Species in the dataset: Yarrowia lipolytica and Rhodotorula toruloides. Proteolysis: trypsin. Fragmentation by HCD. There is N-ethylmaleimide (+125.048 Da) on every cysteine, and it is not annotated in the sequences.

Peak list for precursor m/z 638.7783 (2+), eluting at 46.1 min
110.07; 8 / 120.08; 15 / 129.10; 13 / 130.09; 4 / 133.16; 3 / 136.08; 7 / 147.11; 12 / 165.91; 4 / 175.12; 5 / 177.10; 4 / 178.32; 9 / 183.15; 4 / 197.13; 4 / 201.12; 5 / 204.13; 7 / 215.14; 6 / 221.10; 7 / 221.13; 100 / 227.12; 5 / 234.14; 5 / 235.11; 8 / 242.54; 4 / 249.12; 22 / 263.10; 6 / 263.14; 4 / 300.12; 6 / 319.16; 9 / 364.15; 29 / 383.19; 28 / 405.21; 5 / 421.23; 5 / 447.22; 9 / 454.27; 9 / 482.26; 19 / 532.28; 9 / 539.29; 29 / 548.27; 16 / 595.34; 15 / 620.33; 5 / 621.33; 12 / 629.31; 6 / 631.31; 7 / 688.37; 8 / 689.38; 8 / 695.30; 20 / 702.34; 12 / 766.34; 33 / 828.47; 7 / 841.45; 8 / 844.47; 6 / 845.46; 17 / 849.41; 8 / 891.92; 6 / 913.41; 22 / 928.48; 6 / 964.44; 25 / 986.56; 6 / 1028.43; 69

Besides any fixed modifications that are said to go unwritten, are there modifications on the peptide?
Reportable modification: yes; oxidation on M6.

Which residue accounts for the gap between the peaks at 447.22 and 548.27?
A difference of 101.05 is observed; it matches threonine (T), residue mass 101.05.

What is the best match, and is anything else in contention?
TFDFAM(+15.99)TGADGK
Chance of being right: 0.99

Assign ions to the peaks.
- 147.11: y1
- 204.13: y2
- 319.16: y3
- 447.22: y5
- 548.27: y6
- 695.30: y7
- 766.34: y8
- 913.41: y9
- 1028.43: y10
- 249.12: b2
- 364.15: b3
- 129.10: y1-H2O
- 130.09: y1-NH3
- 631.31: y7-CH4SO
- 702.34: y8-CH4SO
- 849.41: y9-CH4SO
- 964.44: y10-CH4SO
- 221.13: a2
- 235.11: internal-FD-CO
- 263.10: internal-FD
- 120.08: imm(F)

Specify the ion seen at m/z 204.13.
m/z 204.13 is labelled y2, which refers to the last 2 residues (GK), charge 1+.

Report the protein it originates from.
Ubiquitin carboxyl-terminal hydrolase (RHTO0S_07e07338g, A0A061B0Q7, Rhodotorula toruloides), residues 305 to 316; it is shared, with other genes numbering 1.